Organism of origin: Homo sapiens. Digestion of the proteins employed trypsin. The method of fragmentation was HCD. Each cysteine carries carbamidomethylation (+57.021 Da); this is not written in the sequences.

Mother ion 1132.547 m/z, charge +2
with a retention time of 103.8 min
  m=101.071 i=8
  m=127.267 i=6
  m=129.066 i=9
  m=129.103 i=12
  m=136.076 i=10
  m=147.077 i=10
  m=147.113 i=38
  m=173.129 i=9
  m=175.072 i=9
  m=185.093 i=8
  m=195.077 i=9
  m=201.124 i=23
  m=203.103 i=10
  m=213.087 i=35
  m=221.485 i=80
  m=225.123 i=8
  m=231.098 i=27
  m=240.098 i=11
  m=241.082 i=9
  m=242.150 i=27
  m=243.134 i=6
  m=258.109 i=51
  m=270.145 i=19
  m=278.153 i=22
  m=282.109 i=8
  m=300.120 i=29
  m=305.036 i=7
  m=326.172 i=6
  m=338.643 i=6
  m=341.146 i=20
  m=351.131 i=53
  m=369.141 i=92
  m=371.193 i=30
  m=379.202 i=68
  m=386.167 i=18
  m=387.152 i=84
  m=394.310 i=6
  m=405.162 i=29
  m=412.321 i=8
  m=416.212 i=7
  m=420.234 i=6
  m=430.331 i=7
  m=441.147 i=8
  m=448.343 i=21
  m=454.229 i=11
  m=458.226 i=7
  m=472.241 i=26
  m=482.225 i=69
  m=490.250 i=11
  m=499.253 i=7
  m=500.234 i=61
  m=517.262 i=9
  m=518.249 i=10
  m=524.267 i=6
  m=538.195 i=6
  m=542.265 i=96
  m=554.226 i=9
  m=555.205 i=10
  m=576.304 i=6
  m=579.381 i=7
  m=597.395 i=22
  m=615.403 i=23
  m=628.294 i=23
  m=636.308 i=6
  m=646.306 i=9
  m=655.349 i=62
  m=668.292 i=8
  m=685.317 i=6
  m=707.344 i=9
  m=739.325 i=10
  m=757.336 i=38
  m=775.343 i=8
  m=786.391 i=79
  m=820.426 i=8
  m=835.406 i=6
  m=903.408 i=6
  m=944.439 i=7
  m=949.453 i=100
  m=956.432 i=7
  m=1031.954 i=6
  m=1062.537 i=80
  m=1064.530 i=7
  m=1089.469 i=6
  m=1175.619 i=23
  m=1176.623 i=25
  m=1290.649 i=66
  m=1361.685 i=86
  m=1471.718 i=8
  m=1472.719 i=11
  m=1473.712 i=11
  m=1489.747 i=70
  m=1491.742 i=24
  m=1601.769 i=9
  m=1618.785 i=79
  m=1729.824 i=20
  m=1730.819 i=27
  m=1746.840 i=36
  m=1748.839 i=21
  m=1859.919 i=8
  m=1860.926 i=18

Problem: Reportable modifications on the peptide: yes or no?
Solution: No modification to report.

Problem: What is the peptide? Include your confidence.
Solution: ETSSLQEQADILYMLYTMK
How sure: high, 99%

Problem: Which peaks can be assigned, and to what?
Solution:
949.453  y7+
542.265  y4+
1361.685  y11+
387.152  b4-H2O+
1062.537  y8+
786.391  y6+
1618.785  y13+
1489.747  y12+
379.202  y3+
1290.649  y10+
655.349  y5+
500.234  b5-H2O+
258.109  QE internal
757.336  b7-H2O+
147.113  y1+
1746.840  y14+
213.087  b2-H2O+
371.193  LQE internal
405.162  b4+
300.120  b3-H2O+
242.150  LQ internal
1730.819  y14-NH3+ isotope
231.098  b2+
1176.623  y9+ isotope
628.294  b6-H2O+
201.124  SL internal
1175.619  y9+
278.153  y2+
1729.824  y14-NH3+
386.167  QEQ internal
129.103  y1-H2O+
1473.712  y12-NH3+ isotope
490.250  a5+
1472.719  y12-NH3+
240.098  QE-H2O internal
136.076  Y immonium
518.249  b5+
147.077  SS-CO internal
203.103  a2+
1601.769  y13-NH3+
173.129  SL-CO internal
646.306  b6+
175.072  SS internal
775.343  b7+
101.071  Q immonium
1859.919  y15+
499.253  LQEQ internal
416.212  SSLQ internal
956.432  b9-H2O+
458.226  SLQE internal
1089.469  b10+
903.408  b8+

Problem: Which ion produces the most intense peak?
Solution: The signal at m/z 949.453 corresponds to y7+, namely the last 7 residues (YMLYTMK), charge 1+.

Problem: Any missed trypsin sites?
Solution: There are none.